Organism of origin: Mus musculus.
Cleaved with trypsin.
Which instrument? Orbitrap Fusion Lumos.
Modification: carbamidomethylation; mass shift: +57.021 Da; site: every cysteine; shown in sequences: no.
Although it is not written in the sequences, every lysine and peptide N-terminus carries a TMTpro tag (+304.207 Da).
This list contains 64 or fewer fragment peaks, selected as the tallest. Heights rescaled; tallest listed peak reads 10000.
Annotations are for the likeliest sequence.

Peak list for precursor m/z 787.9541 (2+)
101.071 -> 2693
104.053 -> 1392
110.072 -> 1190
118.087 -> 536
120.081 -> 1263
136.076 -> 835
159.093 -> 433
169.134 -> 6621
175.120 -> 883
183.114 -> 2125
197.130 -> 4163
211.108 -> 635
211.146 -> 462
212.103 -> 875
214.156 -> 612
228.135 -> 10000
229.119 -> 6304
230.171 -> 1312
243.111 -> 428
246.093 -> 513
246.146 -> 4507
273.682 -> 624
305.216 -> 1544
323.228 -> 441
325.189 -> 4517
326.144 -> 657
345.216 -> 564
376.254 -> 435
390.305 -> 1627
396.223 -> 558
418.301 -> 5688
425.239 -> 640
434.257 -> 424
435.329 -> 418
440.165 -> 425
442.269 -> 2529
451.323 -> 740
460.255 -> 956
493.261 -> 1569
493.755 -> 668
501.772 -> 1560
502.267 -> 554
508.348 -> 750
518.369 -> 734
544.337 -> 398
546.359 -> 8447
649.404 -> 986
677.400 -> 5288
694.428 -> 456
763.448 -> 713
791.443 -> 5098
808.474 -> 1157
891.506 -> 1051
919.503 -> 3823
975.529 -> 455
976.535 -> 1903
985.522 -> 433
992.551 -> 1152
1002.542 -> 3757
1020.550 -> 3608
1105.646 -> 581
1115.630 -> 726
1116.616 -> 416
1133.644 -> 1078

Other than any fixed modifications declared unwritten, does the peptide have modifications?
None to report.

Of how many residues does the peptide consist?
The peptide has 11 residues.

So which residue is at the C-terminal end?
V, that is, valine.

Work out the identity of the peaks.
y1: 118.087
y2: 246.146
y3: 345.216
y4: 442.269
b1: 418.301
b2: 546.359
b3: 677.400
b4: 791.443
b5: 919.503
b6: 1020.550
b7: 1133.644
y2-H2O: 228.135
y2-NH3: 229.119
y4-NH3: 425.239
b6-H2O: 1002.542
b7-H2O: 1115.630
b7-NH3: 1116.616
a1: 390.305
a2: 518.369
a3: 649.404
a4: 763.448
a5: 891.506
a6: 992.551
a7: 1105.646
int. PV-CO: 169.134
int. PV: 197.130
int. LP: 211.146
int. NQ: 243.111
int. MN: 246.093
int. PVQ: 325.189
immonium Q: 101.071
immonium M: 104.053
cleaved tag: 305.216

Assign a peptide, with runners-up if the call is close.
LQMNQTLPVQV
Confidence in the match: 99%
Could also be: none

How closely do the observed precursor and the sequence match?
Computed m/z 787.9484, giving +7.2 ppm error.

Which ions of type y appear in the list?
y1, y2, y3 and y4.